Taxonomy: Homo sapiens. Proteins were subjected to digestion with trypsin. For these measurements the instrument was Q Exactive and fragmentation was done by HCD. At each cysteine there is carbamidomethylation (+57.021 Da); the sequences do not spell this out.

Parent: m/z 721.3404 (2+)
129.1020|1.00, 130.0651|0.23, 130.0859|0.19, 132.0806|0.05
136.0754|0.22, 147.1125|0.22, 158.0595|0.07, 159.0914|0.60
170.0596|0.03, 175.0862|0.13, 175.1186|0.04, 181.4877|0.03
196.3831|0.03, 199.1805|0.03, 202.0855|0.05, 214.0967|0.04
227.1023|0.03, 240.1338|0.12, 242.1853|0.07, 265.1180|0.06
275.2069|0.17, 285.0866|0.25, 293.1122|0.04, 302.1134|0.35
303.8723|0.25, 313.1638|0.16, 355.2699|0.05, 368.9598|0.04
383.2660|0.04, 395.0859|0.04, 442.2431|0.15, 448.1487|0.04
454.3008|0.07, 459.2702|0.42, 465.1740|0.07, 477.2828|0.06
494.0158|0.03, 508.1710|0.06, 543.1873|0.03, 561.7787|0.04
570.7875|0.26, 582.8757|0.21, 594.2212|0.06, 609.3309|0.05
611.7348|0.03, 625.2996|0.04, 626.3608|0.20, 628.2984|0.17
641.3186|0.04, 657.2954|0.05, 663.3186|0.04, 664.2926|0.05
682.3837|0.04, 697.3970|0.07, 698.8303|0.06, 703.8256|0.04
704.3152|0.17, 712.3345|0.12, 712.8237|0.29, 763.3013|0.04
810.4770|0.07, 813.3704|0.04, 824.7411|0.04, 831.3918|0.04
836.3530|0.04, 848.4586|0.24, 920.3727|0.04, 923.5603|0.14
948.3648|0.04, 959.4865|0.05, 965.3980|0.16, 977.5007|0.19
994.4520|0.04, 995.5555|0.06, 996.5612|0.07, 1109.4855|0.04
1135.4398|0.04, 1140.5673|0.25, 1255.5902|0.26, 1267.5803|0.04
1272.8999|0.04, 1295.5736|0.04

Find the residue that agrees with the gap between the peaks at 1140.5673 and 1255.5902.
The gap comes to 115.0229. The residue that fits is aspartate (D), residue mass 115.0269.

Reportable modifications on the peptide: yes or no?
Affirmative: oxidation on W8.

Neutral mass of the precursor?
M = (m/z − 1.00728) × 2 = 1440.666 Da.

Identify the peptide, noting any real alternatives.
WDYEKNEW(ox)KK (confidence 0.90)

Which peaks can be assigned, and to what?
* 129.1020 = y1-H2O
* 130.0859 = y1-NH3
* 136.0754 = imm. Y
* 147.1125 = y1
* 159.0914 = imm. W
* 265.1180 = internal-YE-CO
* 275.2069 = y2
* 293.1122 = internal-YE
* 302.1134 = b2
* 459.2702 = y3-H2O
* 465.1740 = b3
* 477.2828 = y3
* 561.7787 = y8-H2O 2+
* 570.7875 = y8 2+
* 594.2212 = b4
* 628.2984 = y9 2+
* 712.3345 = precursor-H2O 2+
* 712.8237 = precursor-NH3 2+
* 836.3530 = b6
* 848.4586 = y6
* 948.3648 = b7-NH3
* 959.4865 = y7-H2O
* 965.3980 = b7
* 977.5007 = y7
* 1140.5673 = y8
* 1255.5902 = y9
* 1295.5736 = b9

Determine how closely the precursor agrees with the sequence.
Error -0.8 ppm vs. calculated m/z 721.3410.

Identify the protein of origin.
Cytochrome c oxidase subunit 4 isoform 1, mitochondrial (COX4I1, P13073), residues 160 to 169.

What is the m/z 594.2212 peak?
The peak at m/z 594.2212 comes from b4, that is, the first 4 residues (WDYE), charge 1+.

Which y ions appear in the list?
y1, y2, y3, y6, y7, y8 and y9.